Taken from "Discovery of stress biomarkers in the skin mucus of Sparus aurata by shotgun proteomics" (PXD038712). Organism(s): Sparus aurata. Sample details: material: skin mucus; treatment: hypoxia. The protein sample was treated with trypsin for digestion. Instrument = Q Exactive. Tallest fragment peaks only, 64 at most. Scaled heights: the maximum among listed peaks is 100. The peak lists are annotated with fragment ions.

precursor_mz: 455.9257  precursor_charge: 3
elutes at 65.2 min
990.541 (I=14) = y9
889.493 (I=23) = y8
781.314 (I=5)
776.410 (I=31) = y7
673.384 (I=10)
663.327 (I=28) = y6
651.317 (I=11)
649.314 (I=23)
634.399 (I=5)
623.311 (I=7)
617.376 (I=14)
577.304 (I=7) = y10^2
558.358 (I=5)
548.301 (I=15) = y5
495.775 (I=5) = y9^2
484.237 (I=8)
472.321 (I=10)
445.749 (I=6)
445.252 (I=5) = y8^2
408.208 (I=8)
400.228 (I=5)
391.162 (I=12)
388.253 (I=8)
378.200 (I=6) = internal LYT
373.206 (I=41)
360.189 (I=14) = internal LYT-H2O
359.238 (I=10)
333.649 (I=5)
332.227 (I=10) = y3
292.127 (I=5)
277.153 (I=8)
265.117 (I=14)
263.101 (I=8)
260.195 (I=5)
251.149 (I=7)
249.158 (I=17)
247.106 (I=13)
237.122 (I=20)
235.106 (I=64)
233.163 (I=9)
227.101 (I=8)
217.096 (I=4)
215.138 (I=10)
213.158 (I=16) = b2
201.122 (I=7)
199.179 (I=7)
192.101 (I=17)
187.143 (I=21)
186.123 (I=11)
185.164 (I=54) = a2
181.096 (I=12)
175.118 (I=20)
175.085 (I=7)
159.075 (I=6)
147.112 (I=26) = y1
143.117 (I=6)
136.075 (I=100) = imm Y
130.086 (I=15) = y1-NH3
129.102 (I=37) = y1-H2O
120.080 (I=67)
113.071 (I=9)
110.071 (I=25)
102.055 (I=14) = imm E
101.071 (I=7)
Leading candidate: VLYTLLDSEGKK - 99%
Intensity explained: 41%
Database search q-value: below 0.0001
Species: Sparus aurata